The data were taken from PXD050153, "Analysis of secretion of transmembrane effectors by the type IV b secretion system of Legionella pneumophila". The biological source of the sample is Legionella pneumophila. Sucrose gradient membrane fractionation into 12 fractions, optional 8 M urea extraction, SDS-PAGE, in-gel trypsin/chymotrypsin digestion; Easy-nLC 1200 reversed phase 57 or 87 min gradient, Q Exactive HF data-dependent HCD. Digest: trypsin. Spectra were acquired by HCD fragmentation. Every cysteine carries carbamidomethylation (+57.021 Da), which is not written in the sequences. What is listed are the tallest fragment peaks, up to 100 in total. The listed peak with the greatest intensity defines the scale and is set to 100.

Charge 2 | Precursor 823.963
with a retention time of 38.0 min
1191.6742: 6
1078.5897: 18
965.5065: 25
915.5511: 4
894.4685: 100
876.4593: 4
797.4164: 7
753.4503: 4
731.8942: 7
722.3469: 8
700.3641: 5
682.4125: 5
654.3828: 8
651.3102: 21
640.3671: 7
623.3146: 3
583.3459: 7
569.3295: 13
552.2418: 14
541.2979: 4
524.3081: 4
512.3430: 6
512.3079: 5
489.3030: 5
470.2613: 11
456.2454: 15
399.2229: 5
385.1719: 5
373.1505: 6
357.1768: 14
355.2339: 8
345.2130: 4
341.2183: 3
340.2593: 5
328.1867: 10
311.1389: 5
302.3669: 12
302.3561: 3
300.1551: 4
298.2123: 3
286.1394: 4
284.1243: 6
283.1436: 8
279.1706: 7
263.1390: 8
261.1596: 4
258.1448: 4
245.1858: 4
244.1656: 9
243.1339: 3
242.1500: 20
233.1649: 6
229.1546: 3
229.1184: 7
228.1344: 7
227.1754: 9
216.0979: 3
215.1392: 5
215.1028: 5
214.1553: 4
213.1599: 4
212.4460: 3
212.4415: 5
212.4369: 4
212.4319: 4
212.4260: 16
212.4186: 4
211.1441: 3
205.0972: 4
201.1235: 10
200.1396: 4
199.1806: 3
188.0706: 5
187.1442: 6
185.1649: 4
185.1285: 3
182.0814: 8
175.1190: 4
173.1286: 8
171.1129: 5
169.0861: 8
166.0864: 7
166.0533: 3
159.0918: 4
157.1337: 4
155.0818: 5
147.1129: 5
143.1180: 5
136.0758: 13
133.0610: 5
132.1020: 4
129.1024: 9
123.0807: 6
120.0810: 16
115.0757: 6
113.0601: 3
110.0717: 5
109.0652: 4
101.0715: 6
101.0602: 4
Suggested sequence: VDLQILAPPGANDVPK
Confidence in the match: 0.99
Modifications: none
Elemental formula: C74H123N19O23
Monoisotopic mass: 1645.9039 Da
Share of listed intensity explained: 39%
Backbone bonds with an ion: 10 of 15
Precursor neutral mass: 1645.911 Da
Stretches of unproven order: V1-D2, G10-V14
Assignments:
101.07 imm(Q)
129.10 y1-H2O
147.11 y1
215.10 b2
244.17 y2
298.21 internal ILA
328.19 b3
355.23 internal LQI
357.18 internal DLQ
456.25 b4
470.26 internal DLQI
552.24 internal PPGAND
569.33 b5
682.41 b6
700.36 y7
753.45 b7
797.42 y8
876.46 y9-H2O
894.47 y9
965.51 y10
1078.59 y11
1191.67 y12